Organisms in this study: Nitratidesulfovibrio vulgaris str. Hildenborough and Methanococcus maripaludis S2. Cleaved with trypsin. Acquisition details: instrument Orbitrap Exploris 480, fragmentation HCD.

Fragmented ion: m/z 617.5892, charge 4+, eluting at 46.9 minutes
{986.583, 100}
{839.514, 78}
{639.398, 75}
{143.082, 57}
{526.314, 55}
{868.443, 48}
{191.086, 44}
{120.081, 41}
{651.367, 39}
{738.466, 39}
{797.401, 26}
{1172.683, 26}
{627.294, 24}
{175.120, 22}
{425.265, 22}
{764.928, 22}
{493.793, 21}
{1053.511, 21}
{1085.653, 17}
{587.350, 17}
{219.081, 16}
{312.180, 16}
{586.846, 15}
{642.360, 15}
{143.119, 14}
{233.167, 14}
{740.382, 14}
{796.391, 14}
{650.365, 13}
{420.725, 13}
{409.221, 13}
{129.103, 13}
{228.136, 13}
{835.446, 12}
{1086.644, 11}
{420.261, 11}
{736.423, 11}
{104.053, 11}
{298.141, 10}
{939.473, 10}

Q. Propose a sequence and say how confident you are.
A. SMTGHLLGAAGGLESVFTVLTLHR
Estimated probability: 0.99

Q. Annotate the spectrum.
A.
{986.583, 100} y8
{839.514, 78} y7
{639.398, 75} y5
{143.082, 57} AA internal
{526.314, 55} y4
{868.443, 48} b9
{191.086, 44} a2
{120.081, 41} imm F
{651.367, 39} y11²⁺
{738.466, 39} y6
{797.401, 26} b8
{1172.683, 26} y10
{627.294, 24} b6
{175.120, 22} y1
{425.265, 22} y3
{764.928, 22} y14²⁺
{493.793, 21} y8²⁺
{1053.511, 21} b12
{1085.653, 17} y9
{587.350, 17} y10²⁺ 13C
{219.081, 16} b2
{312.180, 16} y2
{586.846, 15} y10²⁺
{642.360, 15} y11-H2O²⁺
{143.119, 14} n/a
{233.167, 14} n/a
{740.382, 14} b7
{796.391, 14} n/a
{650.365, 13} n/a
{420.725, 13} n/a
{409.221, 13} TGHL internal
{129.103, 13} n/a
{228.136, 13} GGL internal
{835.446, 12} n/a
{1086.644, 11} n/a
{420.261, 11} y7²⁺
{736.423, 11} y13²⁺
{104.053, 11} imm M
{298.141, 10} n/a
{939.473, 10} b10

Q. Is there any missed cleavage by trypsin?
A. There are none.